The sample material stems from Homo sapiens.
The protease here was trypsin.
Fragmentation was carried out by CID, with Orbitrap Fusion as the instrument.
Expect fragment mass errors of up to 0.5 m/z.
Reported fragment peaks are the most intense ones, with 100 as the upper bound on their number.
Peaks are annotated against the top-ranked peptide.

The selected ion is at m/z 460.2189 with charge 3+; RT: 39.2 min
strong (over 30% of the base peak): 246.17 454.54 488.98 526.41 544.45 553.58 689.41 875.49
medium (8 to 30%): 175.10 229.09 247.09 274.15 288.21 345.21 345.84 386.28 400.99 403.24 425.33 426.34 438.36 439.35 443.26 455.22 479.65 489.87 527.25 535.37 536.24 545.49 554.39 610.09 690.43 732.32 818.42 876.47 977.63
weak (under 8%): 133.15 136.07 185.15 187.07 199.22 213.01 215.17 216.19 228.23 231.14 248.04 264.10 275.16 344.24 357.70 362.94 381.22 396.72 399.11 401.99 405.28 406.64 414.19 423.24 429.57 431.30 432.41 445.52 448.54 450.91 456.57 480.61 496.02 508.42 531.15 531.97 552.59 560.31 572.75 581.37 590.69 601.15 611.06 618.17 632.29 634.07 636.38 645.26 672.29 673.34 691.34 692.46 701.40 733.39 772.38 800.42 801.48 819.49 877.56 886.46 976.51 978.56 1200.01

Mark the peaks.
175.10 is y1 | 288.21 is y2 | 425.33 is y3 | 526.41 is y4 | 689.41 is y5 | 345.21 is y5++ | 818.42 is y6 | 875.49 is y7 | 438.36 is y7++ | 976.51 is y8 | 488.98 is y8++ | 553.58 is y9++ | 610.09 is y10++ | 274.15 is b2 | 403.24 is b3 | 345.84 is b6++ | 544.45 is y9-H2O++ | 133.15 is a1 | 246.17 is a2 | 400.99 is y6-H2O++ or y10-H2O+++ | 454.54 is precursor-H2O+++ | 136.07 is immonium Y | 426.34 is y3 13C | 527.25 is y4 13C | 876.47 is y7 13C

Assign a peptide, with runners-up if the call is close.
C[Carbamidomethyl]LETGEYTHIR 0.99